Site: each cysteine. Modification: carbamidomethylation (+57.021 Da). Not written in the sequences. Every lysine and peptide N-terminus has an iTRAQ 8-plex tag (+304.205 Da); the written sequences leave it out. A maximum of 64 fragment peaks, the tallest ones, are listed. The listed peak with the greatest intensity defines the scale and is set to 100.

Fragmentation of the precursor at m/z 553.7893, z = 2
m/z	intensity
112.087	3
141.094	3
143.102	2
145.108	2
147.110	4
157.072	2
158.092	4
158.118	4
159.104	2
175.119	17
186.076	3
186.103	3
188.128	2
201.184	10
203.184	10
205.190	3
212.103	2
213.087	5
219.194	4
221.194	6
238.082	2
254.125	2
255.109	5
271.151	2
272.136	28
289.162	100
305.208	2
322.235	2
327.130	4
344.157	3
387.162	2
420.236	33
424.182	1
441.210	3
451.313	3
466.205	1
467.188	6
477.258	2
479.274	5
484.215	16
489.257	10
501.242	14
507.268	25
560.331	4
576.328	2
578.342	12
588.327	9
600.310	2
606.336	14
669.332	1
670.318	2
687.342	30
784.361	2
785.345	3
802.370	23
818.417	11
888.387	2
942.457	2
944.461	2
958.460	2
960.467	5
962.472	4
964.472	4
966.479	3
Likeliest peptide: DSVPDNR
Estimated probability: 99%
PTMs: only the fixed ones; Formula: C38[13C]7H75N14[15N]O17; Monoisotopic mass: 1105.5671 Da; Error: -2.7 ppm; Share of listed intensity explained: 70%; Backbone bonds with an ion: 5 of 6; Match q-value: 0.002; Measured neutral mass: 1105.564 Da; Stretches of unproven order: P4-D5
Peak identities:
  112.087 R-NH3 immonium
  158.092 y1-NH3
  175.119 y1
  213.087 int. PD
  271.151 y2-H2O
  272.136 y2-NH3
  289.162 y2
  305.208 whole tag
  327.130 int. PDN
  387.162 y3-NH3
  420.236 b1
  479.274 a2
  484.215 y4-NH3
  489.257 b2-H2O
  501.242 y4
  507.268 b2
  578.342 a3
  588.327 b3-H2O
  600.310 y5
  606.336 b3
  669.332 y6-H2O
  670.318 y6-NH3
  687.342 y6
  818.417 b5

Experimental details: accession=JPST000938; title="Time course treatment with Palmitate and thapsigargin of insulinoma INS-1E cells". The sample material stems from Rattus rattus. The sample: material: INS-1E insulinoma cells; strain: INS-1E. Digestion enzyme: trypsin. Tandem mass spectra were obtained on LTQ Orbitrap Velos by means of HCD fragmentation.